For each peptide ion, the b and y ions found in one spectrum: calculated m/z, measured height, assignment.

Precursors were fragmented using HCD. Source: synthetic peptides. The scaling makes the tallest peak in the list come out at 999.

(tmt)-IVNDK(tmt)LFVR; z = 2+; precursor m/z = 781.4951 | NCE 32
175.119:420 <y1>
274.187:50 <y2>
343.254:380 <b1>
421.256:60 <y3>
442.323:150 <b2>
446.303:440 <y5++>
503.816:50 <y6++>
514.829:40 <b5++>
534.340:40 <y4>
556.366:90 <b3>
560.837:50 <y7++>
571.371:100 <b6++>
610.372:60 <y8++>
644.905:230 <b7++>
671.393:659 <b4>
694.439:290 <b8++>
891.598:999 <y5>
1006.625:80 <y6>
1028.651:80 <b5>
1120.668:310 <y7>
1141.734:80 <b6>
1219.736:639 <y8>
1288.803:170 <b7>
1387.871:480 <b8>

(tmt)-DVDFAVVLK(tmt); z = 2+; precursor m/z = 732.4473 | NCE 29
345.197:220 <b1>
376.276:390 <y1>
444.266:200 <b2>
489.360:390 <y2>
559.292:999 <b3>
588.428:340 <y3>
687.497:280 <y4>
706.361:210 <b4>
758.534:250 <y5>
777.398:350 <b5>
876.466:500 <b6>
905.602:749 <y6>
975.535:360 <b7>
1020.629:260 <y7>
1088.619:300 <b8>
1119.698:180 <y8>

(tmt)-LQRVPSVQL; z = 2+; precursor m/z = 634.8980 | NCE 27
132.102:10 <y1>
260.160:160 <y2>
343.254:110 <b1>
359.229:20 <y3>
363.745:30 <b4++>
412.271:20 <b5++>
455.787:60 <b6++>
471.313:30 <b2>
505.321:160 <b7++>
543.314:180 <y5>
569.351:999 <b8++>
627.414:110 <b3>
642.382:40 <y6>
726.482:110 <b4>
798.483:20 <y7>
910.567:20 <b6>
926.542:70 <y8>
1009.636:80 <b7>

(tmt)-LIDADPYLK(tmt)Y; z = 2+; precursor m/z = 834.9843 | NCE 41
343.254:789 <b1>
456.338:250 <b2>
539.339:420 <y2>
571.365:829 <b3>
642.402:160 <b4>
652.423:240 <y3>
744.447:30 <b9++>
757.429:999 <b5>
815.486:80 <y4>
854.482:50 <b6>
912.539:719 <y5>
1017.545:90 <b7>
1027.566:30 <y6>
1098.603:40 <y7>
1130.630:30 <b8>
1213.630:20 <y8>
1326.714:20 <y9>